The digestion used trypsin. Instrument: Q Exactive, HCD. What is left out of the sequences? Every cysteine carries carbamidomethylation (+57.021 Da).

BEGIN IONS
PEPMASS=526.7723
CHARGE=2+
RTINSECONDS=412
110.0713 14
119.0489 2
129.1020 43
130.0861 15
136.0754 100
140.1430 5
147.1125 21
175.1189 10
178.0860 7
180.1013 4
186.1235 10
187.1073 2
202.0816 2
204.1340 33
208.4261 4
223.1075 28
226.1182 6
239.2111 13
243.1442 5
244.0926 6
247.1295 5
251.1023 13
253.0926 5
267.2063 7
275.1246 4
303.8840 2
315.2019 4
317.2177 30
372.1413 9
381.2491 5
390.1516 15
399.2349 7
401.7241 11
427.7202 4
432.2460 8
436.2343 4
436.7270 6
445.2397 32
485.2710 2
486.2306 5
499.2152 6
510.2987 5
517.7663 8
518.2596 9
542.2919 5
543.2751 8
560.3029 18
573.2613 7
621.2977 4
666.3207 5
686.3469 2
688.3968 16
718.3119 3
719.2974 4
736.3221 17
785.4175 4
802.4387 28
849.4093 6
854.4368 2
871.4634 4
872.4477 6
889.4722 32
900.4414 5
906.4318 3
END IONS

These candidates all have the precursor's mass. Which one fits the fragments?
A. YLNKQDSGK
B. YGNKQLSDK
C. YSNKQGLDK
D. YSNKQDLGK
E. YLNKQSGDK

Choose D, YSNKQDLGK. How many b and y ions match? 6 for A, 4 for B, 11 for C, 15 for D and 4 for E.

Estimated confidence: near certain
What each peak is: 136.0754 -> immonium Y; 129.1020 -> y1-H2O; 204.1340 -> y2; 445.2397 -> y8(2+); 889.4722 -> y8; 317.2177 -> y3; 223.1075 -> a2; 802.4387 -> y7; 147.1125 -> y1; 560.3029 -> y5; 736.3221 -> b6; 688.3968 -> y6; 130.0861 -> y1-NH3; 251.1023 -> b2; 401.7241 -> y7(2+); 186.1235 -> y2-H2O; 518.2596 -> precursor-NH3(2+); 432.2460 -> y4; 543.2751 -> y5-NH3; 517.7663 -> precursor-H2O(2+); 872.4477 -> y8-NH3; 244.0926 -> internal QD; 849.4093 -> b7; 436.7270 -> y8-NH3(2+); 243.1442 -> internal NK; 486.2306 -> internal NKQD; 542.2919 -> y5-H2O; 871.4634 -> y8-H2O; 621.2977 -> b5; 719.2974 -> b6-NH3; 785.4175 -> y7-NH3; 436.2343 -> y8-H2O(2+); 718.3119 -> b6-H2O; 906.4318 -> b8; 485.2710 -> internal KQDL; 202.0816 -> internal SN; 187.1073 -> y2-NH3